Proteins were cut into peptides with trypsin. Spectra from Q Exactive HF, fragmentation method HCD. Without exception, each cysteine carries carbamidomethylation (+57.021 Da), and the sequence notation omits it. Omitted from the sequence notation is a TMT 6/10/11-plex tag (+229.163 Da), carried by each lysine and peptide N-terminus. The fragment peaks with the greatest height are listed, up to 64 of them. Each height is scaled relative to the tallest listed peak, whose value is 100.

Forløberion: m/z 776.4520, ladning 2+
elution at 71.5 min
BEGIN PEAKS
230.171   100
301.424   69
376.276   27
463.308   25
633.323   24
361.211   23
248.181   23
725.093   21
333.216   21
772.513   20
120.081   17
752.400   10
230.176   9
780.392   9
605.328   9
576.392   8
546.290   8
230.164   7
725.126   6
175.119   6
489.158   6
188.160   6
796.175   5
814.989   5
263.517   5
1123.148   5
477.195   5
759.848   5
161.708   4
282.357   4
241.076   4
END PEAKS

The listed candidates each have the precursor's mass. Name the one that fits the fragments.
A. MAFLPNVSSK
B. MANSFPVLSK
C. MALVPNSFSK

Choose B, MANSFPVLSK. Ion types: b and y; matched: 3 for A, 8 for B and 3 for C.

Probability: 0.99
Peak annotations:
120.081,imm(F)
230.171,tag ion
333.216,a1
361.211,b1
376.276,y1
463.308,y2
546.290,b3
576.392,y3
605.328,a4
633.323,b4
752.400,a5
772.513,y5
780.392,b5